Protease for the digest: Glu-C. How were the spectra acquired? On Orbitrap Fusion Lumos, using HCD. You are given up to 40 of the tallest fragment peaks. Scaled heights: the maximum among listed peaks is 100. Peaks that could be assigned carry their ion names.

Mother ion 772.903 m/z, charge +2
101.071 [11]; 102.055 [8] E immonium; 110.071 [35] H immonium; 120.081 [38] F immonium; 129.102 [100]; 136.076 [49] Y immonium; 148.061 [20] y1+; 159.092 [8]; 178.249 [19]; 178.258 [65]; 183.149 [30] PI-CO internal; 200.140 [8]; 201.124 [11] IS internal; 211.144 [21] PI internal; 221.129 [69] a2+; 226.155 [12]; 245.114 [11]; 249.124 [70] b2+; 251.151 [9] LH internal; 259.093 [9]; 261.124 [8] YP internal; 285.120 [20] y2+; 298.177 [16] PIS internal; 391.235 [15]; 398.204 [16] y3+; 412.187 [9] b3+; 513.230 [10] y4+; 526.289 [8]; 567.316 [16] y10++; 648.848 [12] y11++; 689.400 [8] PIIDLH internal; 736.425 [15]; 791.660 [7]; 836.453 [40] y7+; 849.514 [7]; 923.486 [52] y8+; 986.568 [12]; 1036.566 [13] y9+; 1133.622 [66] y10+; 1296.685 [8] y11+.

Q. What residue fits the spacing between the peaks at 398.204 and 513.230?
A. The separation is 115.026, consistent with aspartate (D) at residue mass 115.027.

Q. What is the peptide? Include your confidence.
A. TFYPISPIIDLHE
Certainty: 0.99
Lower-ranked matches: -

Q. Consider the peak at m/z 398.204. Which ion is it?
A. m/z 398.204: y3+, the last 3 residues (LHE), charge 1+.